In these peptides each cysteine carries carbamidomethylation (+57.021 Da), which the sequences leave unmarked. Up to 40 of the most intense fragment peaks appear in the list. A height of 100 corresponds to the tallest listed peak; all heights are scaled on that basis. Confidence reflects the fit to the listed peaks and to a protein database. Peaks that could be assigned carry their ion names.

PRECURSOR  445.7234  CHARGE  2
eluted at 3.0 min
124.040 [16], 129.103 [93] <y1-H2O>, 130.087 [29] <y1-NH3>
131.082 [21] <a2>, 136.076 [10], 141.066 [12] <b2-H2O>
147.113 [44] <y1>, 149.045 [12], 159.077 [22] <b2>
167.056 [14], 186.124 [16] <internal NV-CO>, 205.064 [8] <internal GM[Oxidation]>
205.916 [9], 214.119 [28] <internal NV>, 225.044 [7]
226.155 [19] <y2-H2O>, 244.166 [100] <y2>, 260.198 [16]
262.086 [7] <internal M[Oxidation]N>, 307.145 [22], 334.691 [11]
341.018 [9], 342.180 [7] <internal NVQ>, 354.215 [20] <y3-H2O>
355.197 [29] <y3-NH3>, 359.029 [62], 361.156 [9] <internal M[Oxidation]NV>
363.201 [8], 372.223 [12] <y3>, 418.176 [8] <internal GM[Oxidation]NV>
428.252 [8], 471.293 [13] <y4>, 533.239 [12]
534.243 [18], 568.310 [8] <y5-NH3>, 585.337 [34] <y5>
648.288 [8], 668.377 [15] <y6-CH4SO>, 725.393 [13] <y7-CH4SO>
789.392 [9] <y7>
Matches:
- TGM[Oxidation]NVQPK: firm, 99%
Mods: oxidation on M3 | Chemical formula: C36H63N11O13S | Cleavages seen: 7 of 7 | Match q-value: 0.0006 | Neutral mass: 889.432 Da | Residues the ladder does not order: none

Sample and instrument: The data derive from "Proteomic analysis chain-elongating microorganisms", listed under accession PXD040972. Sample conditions: organism: Clostridium kluyveri-dominated enrichment culture; material: cell pellet; medium: mineral medium. The protein sample was treated with trypsin for digestion. The spectra come from Q Exactive, and fragmentation was by HCD.